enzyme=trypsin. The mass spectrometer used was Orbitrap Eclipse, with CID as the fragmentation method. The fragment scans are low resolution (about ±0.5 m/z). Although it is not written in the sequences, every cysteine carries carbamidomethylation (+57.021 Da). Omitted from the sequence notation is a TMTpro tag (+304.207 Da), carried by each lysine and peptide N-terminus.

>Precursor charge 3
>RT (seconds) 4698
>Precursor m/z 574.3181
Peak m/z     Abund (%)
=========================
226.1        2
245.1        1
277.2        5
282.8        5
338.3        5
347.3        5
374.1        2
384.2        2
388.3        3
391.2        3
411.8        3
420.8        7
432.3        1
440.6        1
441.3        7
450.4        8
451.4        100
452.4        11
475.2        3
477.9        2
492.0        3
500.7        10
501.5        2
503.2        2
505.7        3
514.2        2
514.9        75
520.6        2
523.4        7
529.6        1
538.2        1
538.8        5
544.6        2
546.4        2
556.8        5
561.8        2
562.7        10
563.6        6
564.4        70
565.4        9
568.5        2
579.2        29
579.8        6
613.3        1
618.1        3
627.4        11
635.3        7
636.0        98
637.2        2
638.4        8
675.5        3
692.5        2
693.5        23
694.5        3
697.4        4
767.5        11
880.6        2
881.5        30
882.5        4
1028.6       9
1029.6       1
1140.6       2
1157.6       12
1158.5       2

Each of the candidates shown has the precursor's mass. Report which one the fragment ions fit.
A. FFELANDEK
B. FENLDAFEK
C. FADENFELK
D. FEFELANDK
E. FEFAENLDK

Answer: C

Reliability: confident
Ions assigned: 451.4 -> y(1), 514.9 -> b(6)^2, 564.4 -> y(2), 881.5 -> b(5), 579.2 -> b(7)^2, 693.5 -> y(3), 1157.6 -> b(7), 767.5 -> b(4), 1028.6 -> b(6), 565.4 -> y(2) M+1, 638.4 -> b(3), 635.3 -> y(8)^2, 523.4 -> b(2), 420.8 -> y(4)^2, 441.3 -> b(5)^2, 282.8 -> y(2)^2, 347.3 -> y(3)^2, 882.5 -> b(5) M+1, 675.5 -> y(3)-H2O, 694.5 -> y(3) M+1, 411.8 -> y(4)-H2O^2, 546.4 -> y(2)-H2O, 1158.5 -> b(7) M+1, 1029.6 -> b(6) M+1